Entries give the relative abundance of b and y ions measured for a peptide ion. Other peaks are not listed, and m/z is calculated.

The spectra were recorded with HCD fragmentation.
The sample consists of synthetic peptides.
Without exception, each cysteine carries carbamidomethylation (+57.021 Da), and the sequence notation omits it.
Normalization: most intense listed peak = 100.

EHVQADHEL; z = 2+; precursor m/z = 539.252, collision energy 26
132.102 2 = y1
261.145 5 = y2
267.109 89 = b2
366.177 44 = b3
398.203 17 = y3
409.183 29 = b7^2
473.704 88 = b8^2
474.730 39 = y8^2
494.236 9 = b4
513.230 14 = y4
565.273 4 = b5
584.267 33 = y5
680.300 23 = b6
712.326 56 = y6
811.394 100 = y7
817.359 15 = b7
946.401 3 = b8

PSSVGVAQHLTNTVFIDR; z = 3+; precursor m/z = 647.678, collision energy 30
175.119 36 = y1
185.092 46 = b2
272.124 28 = b3
290.146 6 = y2
325.187 11 = y5^2
371.193 16 = b4
403.230 8 = y3
428.214 6 = b5
432.222 45 = b9^2
488.764 15 = b10^2
527.282 11 = b6
539.288 5 = b11^2
550.298 35 = y4
598.320 8 = b7
608.328 28 = y10^2
649.367 17 = y5
672.357 9 = y11^2
707.875 29 = y12^2
726.378 9 = b8
750.414 14 = y6
757.410 19 = y13^2
785.920 99 = y14^2
826.444 7 = b16^2
835.455 35 = y15^2
863.437 10 = b9
864.457 29 = y7
878.971 81 = y16^2
922.487 100 = y17^2
965.505 74 = y8
1078.589 35 = y9
1215.648 18 = y10
1343.707 6 = y11
1414.744 6 = y12

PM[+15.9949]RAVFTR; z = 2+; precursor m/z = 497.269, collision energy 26
175.119 100 = y1
245.095 4 = b2
375.224 21 = y6^2
401.197 15 = b3
423.235 5 = y3
448.742 7 = y7^2
522.303 6 = y4
571.302 5 = b5
593.341 47 = y5
718.370 6 = b6
819.418 30 = b7

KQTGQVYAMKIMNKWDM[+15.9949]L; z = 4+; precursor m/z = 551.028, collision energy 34
132.102 36 = y1
208.119 3 = b4^2
257.161 11 = b2
272.148 17 = b5^2
279.137 19 = y2
321.682 3 = b6^2
358.208 11 = b3
379.202 1 = b10^3
394.164 6 = y3
403.214 2 = b7^2
415.230 21 = b4
520.586 1 = y12^3
543.289 100 = b5
568.300 2 = b10^2
580.244 5 = y4
597.804 16 = y9^2
624.842 1 = b11^2
641.659 2 = b16^3
642.357 58 = b6
663.324 14 = y10^2
698.843 31 = y11^2
708.339 8 = y5
780.375 28 = y12^2
805.420 4 = b7
822.381 11 = y6
829.909 4 = y13^2
876.457 3 = b8
953.422 15 = y7
1066.506 14 = y8
1194.601 3 = y9

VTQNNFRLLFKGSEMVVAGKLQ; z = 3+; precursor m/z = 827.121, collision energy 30
147.076 100 = y1
201.123 21 = b2
260.160 85 = y2
388.255 20 = y3
430.722 5 = b7^2
445.277 62 = y4
487.264 13 = b8^2
487.771 9 = y9^2
516.314 78 = y5
543.806 11 = b9^2
557.268 7 = b5
615.382 76 = y6
623.845 15 = y12^2
697.379 5 = y13^2
709.899 31 = b12^2
714.451 41 = y7
753.415 23 = b13^2
753.921 17 = y14^2
817.936 35 = b14^2
845.491 39 = y8
860.437 21 = b7
883.456 22 = b15^2
932.991 29 = b16^2
973.521 31 = b8
974.534 24 = y9
982.525 25 = b17^2
1018.043 23 = b18^2
1046.554 15 = b19^2
1061.566 17 = y10
1086.605 56 = b9
1110.602 27 = b20^2
1118.587 48 = y11
1140.120 7 = y20^2
1167.144 21 = b21^2
1190.644 10 = y21^2
1233.674 71 = b10
1246.682 12 = y12
1361.769 14 = b11

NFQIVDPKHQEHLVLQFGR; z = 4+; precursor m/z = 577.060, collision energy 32
175.119 16 = y1
262.119 20 = b2
379.209 17 = y3
390.177 22 = b3
497.944 6 = y12^3
503.261 8 = b4
507.267 24 = y4
530.295 100 = y13^3
568.637 10 = y14^3
601.660 13 = y15^3
602.330 11 = b5
613.836 7 = y10^2
620.352 68 = y5
639.355 35 = y16^3
682.041 8 = y17^3
682.365 76 = y11^2
719.420 60 = y6
746.413 17 = y12^2
794.939 92 = y13^2
832.504 24 = y7
843.442 10 = b14^2
852.452 21 = y14^2
901.987 27 = y15^2
964.013 10 = b16^2
1098.605 8 = y9